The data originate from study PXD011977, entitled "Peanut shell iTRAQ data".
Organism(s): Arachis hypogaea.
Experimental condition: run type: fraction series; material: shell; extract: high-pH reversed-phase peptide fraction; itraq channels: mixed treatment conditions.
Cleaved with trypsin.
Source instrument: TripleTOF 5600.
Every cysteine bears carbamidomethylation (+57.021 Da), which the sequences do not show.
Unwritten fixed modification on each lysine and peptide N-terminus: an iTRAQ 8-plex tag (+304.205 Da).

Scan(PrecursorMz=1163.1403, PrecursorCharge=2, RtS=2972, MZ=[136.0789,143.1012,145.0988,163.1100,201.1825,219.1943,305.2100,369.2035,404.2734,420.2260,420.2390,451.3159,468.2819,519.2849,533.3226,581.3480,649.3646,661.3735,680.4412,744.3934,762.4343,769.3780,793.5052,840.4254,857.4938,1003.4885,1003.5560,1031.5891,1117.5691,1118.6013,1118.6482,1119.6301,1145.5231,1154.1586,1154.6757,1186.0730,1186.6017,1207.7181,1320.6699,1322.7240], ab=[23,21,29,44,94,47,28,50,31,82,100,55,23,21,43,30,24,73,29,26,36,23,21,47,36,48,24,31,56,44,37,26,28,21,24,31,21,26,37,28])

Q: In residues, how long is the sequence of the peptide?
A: Its length is 15 residues.

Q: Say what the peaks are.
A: 451.3159 [y1 +K]; 793.5052 [y4 +ITQ]; 1207.7181 [y8]; 1322.7240 [y9 +D]; 420.2390 [b1 +D]; 533.3226 [b2 +I]; 661.3735 [b3 +Q]; 762.4343 [b4 +T]; 1003.5560 [b6 +LQ]; 1118.6013 [b7 +D]; 857.4938 [b5-H2O]; 1154.1586 [p-H2O++]; 305.2100 [whole tag]

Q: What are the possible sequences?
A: DIQTLQDELTAITQK (confidence 99%)

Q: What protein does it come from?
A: Proton pump-interactor (Ahy_B08g092608, A0A444Y454), residues 309 to 323.